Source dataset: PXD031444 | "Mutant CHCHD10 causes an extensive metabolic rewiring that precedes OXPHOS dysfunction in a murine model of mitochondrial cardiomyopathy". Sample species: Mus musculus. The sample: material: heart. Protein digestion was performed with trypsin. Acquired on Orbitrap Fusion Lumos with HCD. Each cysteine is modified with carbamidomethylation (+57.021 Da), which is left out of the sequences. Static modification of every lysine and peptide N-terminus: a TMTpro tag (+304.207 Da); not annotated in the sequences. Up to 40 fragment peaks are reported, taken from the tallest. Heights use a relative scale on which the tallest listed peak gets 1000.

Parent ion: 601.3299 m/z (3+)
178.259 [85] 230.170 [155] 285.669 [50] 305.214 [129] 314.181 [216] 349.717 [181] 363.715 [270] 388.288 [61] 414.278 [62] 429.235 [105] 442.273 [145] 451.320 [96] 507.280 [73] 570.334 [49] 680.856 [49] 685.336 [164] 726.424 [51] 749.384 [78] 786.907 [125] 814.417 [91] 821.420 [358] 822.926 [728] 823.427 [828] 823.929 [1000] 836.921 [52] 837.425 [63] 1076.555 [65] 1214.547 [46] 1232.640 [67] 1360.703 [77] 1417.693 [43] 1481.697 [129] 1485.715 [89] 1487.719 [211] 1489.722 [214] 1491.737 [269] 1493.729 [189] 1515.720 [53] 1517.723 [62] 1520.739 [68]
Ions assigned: 451.32 -> y1 +K, 1076.56 -> y6, 1232.64 -> y7 +R, 1360.70 -> y8 +Q, 680.86 -> y8^2, 442.27 -> b1 +H, 570.33 -> b2 +Q, 285.67 -> b2^2, 726.42 -> b3 +R, 363.72 -> b3^2, 821.42 -> y4-NH3, 414.28 -> a1, 305.21 -> cleaved tag
Proposed sequence: HQRTHEEEK [high]
Modified residues: only the fixed ones; Chemical formula: C64[13C]14H126N20[15N]4O24; Precursor error: -2.7 ppm; Intensity explained: 21%; Bonds covered: 4 of 8; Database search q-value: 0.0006; Protein match: Zinc finger and SCAN domain containing 25 (Zscan25, B2RX31); Position in protein: 364-372; Stretches of unproven order: T4-E8